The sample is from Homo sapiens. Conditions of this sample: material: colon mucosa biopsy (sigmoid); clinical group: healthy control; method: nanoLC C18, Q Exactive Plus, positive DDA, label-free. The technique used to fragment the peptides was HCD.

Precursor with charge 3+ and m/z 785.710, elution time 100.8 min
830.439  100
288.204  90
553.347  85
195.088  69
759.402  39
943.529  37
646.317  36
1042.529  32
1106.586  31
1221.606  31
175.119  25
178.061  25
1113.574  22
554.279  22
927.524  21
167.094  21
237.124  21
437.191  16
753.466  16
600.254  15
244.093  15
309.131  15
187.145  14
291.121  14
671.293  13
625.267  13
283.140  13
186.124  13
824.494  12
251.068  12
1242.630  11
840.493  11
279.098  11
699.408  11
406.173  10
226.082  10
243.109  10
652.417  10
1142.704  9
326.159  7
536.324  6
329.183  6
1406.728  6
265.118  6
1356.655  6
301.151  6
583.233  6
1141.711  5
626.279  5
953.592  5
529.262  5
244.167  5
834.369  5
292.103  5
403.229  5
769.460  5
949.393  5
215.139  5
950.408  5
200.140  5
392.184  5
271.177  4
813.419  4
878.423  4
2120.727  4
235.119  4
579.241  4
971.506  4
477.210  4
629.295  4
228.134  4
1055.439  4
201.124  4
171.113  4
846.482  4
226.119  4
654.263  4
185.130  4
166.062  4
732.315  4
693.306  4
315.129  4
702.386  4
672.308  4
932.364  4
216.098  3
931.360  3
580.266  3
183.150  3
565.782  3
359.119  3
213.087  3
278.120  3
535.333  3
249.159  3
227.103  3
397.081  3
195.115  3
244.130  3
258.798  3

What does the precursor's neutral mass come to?
(m/z − 1.00728) × 3 = 2354.108 Da.

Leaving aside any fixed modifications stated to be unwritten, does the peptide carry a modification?
Modifications to report: none.

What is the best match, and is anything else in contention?
GHNQYAYDGKDYIALNEDLR
Match probability: 0.99

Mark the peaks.
a(2) (167.09), y(1) (175.12), int IA (185.13), int GK (186.12), b(2) (195.09), int LN-CO (200.14), int NE-CO (216.10), int NE-H2O (226.08), int LN (228.13), int NQ (243.11), int NE (244.09), int KD (244.13), y(2)-NH3 (271.18), int YD (279.10), y(2) (288.20), b(3)-H2O (291.12), b(3)-NH3 (292.10), int DGK (301.15), b(3) (309.13), int NED (359.12), int DYI (392.18), y(3) (403.23), int NQY (406.17), b(4) (437.19), int NQYA (477.21), b(5)-NH3 (583.23), b(5) (600.25), b(11)^2+ (625.27), y(5)-NH3 (629.30), y(5) (646.32), b(6)-NH3 (654.26), b(6) (671.29), y(6) (759.40), y(7)-NH3 (813.42), y(7) (830.44), y(15)^2+ (878.42), b(8)-H2O (931.36), b(8)-NH3 (932.36), y(8) (943.53), b(8) (949.39), y(9) (1106.59), y(10) (1221.61), y(12) (1406.73)

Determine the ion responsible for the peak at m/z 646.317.
The peak at m/z 646.317 is assigned to y(5), which represents the last 5 residues (NEDLR), charge 1+.

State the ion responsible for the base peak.
m/z 830.439 is identified as y(7), representing the last 7 residues (ALNEDLR), charge 1+.